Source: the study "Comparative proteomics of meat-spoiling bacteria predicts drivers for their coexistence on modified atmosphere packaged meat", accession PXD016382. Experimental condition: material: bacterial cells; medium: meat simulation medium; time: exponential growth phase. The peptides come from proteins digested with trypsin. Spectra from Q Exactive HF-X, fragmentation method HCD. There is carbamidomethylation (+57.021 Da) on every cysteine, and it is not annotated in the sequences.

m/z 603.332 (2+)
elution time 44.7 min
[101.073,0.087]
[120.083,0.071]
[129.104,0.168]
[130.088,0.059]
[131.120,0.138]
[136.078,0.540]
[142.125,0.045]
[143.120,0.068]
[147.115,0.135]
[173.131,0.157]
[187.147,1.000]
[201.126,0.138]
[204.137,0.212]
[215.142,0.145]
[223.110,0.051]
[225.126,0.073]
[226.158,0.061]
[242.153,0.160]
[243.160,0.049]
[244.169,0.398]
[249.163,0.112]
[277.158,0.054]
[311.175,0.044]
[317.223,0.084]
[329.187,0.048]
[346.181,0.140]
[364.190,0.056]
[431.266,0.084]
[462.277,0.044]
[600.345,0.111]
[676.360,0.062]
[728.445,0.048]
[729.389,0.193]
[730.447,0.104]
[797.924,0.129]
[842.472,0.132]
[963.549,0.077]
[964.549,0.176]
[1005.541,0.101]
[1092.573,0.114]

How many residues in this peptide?
Number of residues: 11.

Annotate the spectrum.
m/z 136.08: Y immonium
m/z 244.17: y2+
m/z 729.39: y7+
m/z 129.10: y1-H2O+
m/z 173.13: a2+
m/z 346.18: b3-H2O+
m/z 201.13: b2+
m/z 147.12: y1+
m/z 842.47: y8+
m/z 1092.57: y10+
m/z 249.16: internal YL-CO
m/z 600.35: y6+
m/z 1005.54: y9+
m/z 226.16: y2-H2O+
m/z 130.09: y1-NH3+
m/z 364.19: b3+
m/z 277.16: internal YL

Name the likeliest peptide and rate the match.
1. ISYLEGEGIPK: almost certain

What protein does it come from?
Uncharacterized protein (CKN69_01025, A0A2R7ZZV5, Carnobacterium divergens), residues 121 to 131.

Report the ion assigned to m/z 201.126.
m/z 201.126, ion b2+, the first 2 residues (IS), charge 1+.

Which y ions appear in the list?
y1, y2, y6, y7, y8, y9 and y10.

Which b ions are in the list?
b2 and b3.